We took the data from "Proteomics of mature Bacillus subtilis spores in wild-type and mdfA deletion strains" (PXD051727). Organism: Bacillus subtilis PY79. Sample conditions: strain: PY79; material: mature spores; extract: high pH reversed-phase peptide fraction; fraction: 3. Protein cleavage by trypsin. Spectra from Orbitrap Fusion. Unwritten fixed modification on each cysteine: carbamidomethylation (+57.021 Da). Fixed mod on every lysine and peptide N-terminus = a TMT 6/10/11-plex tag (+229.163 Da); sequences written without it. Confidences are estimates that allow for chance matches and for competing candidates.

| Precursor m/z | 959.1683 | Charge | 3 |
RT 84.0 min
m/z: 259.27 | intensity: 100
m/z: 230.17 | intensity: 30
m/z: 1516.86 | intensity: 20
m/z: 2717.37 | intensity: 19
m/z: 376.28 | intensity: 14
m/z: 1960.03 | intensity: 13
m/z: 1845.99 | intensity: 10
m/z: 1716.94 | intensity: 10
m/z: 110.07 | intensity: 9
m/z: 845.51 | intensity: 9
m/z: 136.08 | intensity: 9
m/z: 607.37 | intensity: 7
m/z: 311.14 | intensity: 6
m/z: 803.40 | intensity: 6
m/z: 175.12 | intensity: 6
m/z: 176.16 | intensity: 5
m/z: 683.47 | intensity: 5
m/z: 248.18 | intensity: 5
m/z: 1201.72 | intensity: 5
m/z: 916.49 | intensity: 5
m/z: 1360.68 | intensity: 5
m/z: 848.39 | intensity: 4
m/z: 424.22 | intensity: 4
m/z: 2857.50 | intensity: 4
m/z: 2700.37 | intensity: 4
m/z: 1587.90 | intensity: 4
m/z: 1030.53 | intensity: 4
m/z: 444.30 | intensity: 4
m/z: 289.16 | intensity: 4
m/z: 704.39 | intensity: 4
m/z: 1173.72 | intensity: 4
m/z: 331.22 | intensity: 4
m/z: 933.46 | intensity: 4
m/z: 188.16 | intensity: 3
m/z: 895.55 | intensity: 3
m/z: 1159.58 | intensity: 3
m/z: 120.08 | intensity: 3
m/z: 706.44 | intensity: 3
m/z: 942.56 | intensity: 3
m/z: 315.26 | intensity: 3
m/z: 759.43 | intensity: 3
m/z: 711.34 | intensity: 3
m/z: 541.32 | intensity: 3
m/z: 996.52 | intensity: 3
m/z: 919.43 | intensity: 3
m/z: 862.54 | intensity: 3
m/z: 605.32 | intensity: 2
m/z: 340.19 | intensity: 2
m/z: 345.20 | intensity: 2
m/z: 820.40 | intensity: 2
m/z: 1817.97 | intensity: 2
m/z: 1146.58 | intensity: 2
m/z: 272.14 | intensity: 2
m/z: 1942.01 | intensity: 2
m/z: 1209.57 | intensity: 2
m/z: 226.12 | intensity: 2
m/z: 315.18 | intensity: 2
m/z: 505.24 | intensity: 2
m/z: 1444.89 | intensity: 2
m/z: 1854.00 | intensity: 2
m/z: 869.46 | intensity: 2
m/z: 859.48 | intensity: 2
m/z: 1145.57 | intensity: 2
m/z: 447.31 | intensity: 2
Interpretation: TIYVRPLEVTDAEENLGLQSENR
Match confidence: 99%
Modifications: only the fixed ones
Formula: C121[13C]4H204N33[15N]O43
Precursor mass error: -3.3 ppm
Matched intensity: 41%
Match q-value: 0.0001
From protein: Probable N-acetyltransferase YjcK (yjcK, O31633)
Location: 6-28
Precursor neutral mass: 2874.483 Da
Marked peaks:
m/z: 259.27 | intensity: 100 | ann: ?
m/z: 230.17 | intensity: 30 | ann: whole tag
m/z: 1516.86 | intensity: 20 | ann: b11
m/z: 2717.37 | intensity: 19 | ann: ?
m/z: 376.28 | intensity: 14 | ann: ?
m/z: 1960.03 | intensity: 13 | ann: b15
m/z: 1845.99 | intensity: 10 | ann: b14
m/z: 1716.94 | intensity: 10 | ann: b13
m/z: 110.07 | intensity: 9 | ann: ?
m/z: 845.51 | intensity: 9 | ann: b5-NH3
m/z: 136.08 | intensity: 9 | ann: imm. Y
m/z: 607.37 | intensity: 7 | ann: b3
m/z: 311.14 | intensity: 6 | ann: ?
m/z: 803.40 | intensity: 6 | ann: y7
m/z: 175.12 | intensity: 6 | ann: y1
m/z: 176.16 | intensity: 5 | ann: ?
m/z: 683.47 | intensity: 5 | ann: ?
m/z: 248.18 | intensity: 5 | ann: ?
m/z: 1201.72 | intensity: 5 | ann: b8
m/z: 916.49 | intensity: 5 | ann: y8
m/z: 1360.68 | intensity: 5 | ann: ?
m/z: 848.39 | intensity: 4 | ann: ?
m/z: 424.22 | intensity: 4 | ann: ?
m/z: 2857.50 | intensity: 4 | ann: ?
m/z: 2700.37 | intensity: 4 | ann: ?
m/z: 1587.90 | intensity: 4 | ann: b12
m/z: 1030.53 | intensity: 4 | ann: y9
m/z: 444.30 | intensity: 4 | ann: b2
m/z: 289.16 | intensity: 4 | ann: y2
m/z: 704.39 | intensity: 4 | ann: ?
m/z: 1173.72 | intensity: 4 | ann: a8
m/z: 331.22 | intensity: 4 | ann: b1
m/z: 933.46 | intensity: 4 | ann: ?
m/z: 188.16 | intensity: 3 | ann: ?
m/z: 895.55 | intensity: 3 | ann: ?
m/z: 1159.58 | intensity: 3 | ann: y10
m/z: 120.08 | intensity: 3 | ann: ?
m/z: 706.44 | intensity: 3 | ann: b4
m/z: 942.56 | intensity: 3 | ann: b6-NH3
m/z: 315.26 | intensity: 3 | ann: ?
m/z: 759.43 | intensity: 3 | ann: ?
m/z: 711.34 | intensity: 3 | ann: ?
m/z: 541.32 | intensity: 3 | ann: ?
m/z: 996.52 | intensity: 3 | ann: ?
m/z: 919.43 | intensity: 3 | ann: ?
m/z: 862.54 | intensity: 3 | ann: b5
m/z: 605.32 | intensity: 2 | ann: ?
m/z: 340.19 | intensity: 2 | ann: int(PLE)
m/z: 345.20 | intensity: 2 | ann: ?
m/z: 820.40 | intensity: 2 | ann: ?
m/z: 1817.97 | intensity: 2 | ann: ?
m/z: 1146.58 | intensity: 2 | ann: ?
m/z: 272.14 | intensity: 2 | ann: y2-NH3
m/z: 1942.01 | intensity: 2 | ann: b15-H2O
m/z: 1209.57 | intensity: 2 | ann: ?
m/z: 226.12 | intensity: 2 | ann: ?
m/z: 315.18 | intensity: 2 | ann: ?
m/z: 505.24 | intensity: 2 | ann: y4
m/z: 1444.89 | intensity: 2 | ann: ?
m/z: 1854.00 | intensity: 2 | ann: ?
m/z: 869.46 | intensity: 2 | ann: ?
m/z: 859.48 | intensity: 2 | ann: ?
m/z: 1145.57 | intensity: 2 | ann: ?
m/z: 447.31 | intensity: 2 | ann: ?